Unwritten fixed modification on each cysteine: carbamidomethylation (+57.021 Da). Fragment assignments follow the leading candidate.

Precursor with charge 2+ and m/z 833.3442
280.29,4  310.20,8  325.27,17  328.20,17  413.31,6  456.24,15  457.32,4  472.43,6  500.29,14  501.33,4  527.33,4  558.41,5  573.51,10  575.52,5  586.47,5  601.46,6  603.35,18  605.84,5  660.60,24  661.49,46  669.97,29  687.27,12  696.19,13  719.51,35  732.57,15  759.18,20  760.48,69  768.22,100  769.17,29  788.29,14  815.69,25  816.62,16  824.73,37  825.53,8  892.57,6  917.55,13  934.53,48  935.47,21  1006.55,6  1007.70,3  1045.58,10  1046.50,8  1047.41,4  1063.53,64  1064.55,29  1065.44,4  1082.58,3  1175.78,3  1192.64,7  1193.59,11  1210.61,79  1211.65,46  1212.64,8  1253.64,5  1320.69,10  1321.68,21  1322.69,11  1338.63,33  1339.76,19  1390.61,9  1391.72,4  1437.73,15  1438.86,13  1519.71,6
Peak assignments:
- 310.20: b3-H2O
- 328.20: b3
- 413.31: y3
- 456.24: b4
- 457.32: b4 iso1
- 500.29: y4
- 501.33: y4 iso1
- 575.52: a5
- 586.47: b5-NH3
- 603.35: b5
- 605.84: y9²⁺
- 660.60: y5
- 669.97: y10²⁺
- 696.19: b11²⁺
- 719.51: y11²⁺
- 732.57: b6
- 759.18: y12-H2O²⁺
- 760.48: b12²⁺
- 768.22: y12²⁺
- 824.73: prec-H2O²⁺
- 892.57: b7
- 917.55: y7-NH3
- 934.53: y7
- 935.47: y7 iso1
- 1006.55: b8
- 1007.70: b8 iso1
- 1045.58: y8-H2O
- 1046.50: y8-H2O iso1
- 1063.53: y8
- 1064.55: y8 iso1
- 1192.64: y9-H2O
- 1193.59: y9-NH3
- 1210.61: y9
- 1211.65: y9 iso1
- 1253.64: b10
- 1320.69: y10-H2O
- 1321.68: y10-NH3
- 1322.69: y10-NH3 iso1
- 1338.63: y10
- 1339.76: y10 iso1
- 1390.61: b11
- 1391.72: b11 iso1
- 1437.73: y11
- 1438.86: y11 iso1
- 1519.71: b12
Possible identities:
#1 MPVQFECNCSHEK, probability 99%
Calculated mass: 1664.6745 Da; Cleavages seen: 12 of 12; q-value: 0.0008; Protein: 33 kDa chaperonin (hslO, A6QEG4); Residues: 232-244; Taxon: Staphylococcus aureus; Measured neutral mass: 1664.674 Da; Order not shown by the fragments: none

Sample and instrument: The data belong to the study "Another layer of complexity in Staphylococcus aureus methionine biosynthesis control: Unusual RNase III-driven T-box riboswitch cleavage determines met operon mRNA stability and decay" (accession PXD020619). The sample under study is from Staphylococcus aureus subsp. aureus str. Newman. The protease used was trypsin. MS2 resolution: low (0.5 m/z tolerance).